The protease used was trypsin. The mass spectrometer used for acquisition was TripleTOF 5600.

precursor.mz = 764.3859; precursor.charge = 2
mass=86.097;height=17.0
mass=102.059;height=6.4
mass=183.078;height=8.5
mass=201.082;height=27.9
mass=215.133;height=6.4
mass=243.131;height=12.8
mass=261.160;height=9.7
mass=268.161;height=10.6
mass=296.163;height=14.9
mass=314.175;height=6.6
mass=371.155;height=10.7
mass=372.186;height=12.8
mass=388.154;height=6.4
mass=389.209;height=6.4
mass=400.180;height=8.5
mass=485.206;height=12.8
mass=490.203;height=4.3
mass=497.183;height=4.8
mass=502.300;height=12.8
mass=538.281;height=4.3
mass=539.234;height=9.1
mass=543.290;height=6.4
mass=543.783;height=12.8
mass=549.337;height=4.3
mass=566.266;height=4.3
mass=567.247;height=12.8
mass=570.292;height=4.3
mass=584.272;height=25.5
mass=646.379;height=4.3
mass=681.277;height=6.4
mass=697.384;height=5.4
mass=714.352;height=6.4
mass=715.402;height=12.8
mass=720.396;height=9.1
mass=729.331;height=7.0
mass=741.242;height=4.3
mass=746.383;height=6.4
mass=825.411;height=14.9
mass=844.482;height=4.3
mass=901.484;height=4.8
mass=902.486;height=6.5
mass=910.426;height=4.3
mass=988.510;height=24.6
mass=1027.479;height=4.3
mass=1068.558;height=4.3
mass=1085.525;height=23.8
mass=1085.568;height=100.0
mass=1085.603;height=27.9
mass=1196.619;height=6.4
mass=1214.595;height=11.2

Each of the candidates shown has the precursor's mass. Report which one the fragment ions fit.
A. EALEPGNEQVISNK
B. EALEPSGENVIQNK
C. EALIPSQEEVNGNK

Answer: B
Compare the matched b and y ions: 6 for A, 10 for B and 3 for C.

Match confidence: 0.99
Peak identities: 86.10 imm(L/I), 183.08 b2-18, 261.16 y2, 296.16 b3-18, 314.18 b3, 371.16 internal EPSG, 372.19 y3-17, 389.21 y3, 502.30 y4, 543.29 y10^2+, 584.27 internal PSGENV, 715.40 y6, 901.48 y8, 988.51 y9, 1068.56 y10-17, 1085.57 y10, 1196.62 y11-18, 1214.60 y11